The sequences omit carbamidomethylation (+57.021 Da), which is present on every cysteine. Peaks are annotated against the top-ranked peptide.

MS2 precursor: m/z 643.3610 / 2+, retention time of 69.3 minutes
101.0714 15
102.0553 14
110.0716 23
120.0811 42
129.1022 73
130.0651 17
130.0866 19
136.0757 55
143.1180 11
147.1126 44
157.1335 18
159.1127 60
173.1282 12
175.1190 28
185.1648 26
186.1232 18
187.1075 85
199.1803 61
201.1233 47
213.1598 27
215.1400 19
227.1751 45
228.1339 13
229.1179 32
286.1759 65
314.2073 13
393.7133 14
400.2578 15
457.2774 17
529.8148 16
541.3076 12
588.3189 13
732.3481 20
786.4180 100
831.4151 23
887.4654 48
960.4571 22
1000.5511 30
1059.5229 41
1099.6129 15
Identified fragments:
786.42 y8
187.11 b2
129.10 y1-H2O
286.18 b3
159.11 a2
887.47 y9
147.11 y1
1000.55 y10
213.16 internal VL
185.16 internal VL-CO
130.09 y1-NH3
215.14 internal LT
457.28 y5
1099.61 y11
400.26 y4
393.71 y8^2+
314.21 internal VLT
588.32 y6
541.31 y11-H2O^2+
Top candidate: SVVLTPTMGPGVK
Confidence in the match: almost certain
Other possibilities: none found
Elemental formula: C57H100N14O17S; Mass error: -2.9 ppm; Bond coverage: 8 of 12; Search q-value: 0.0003; Order taken from the database: S1-V2, P6-T7, P10-V12

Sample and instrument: Digested with trypsin.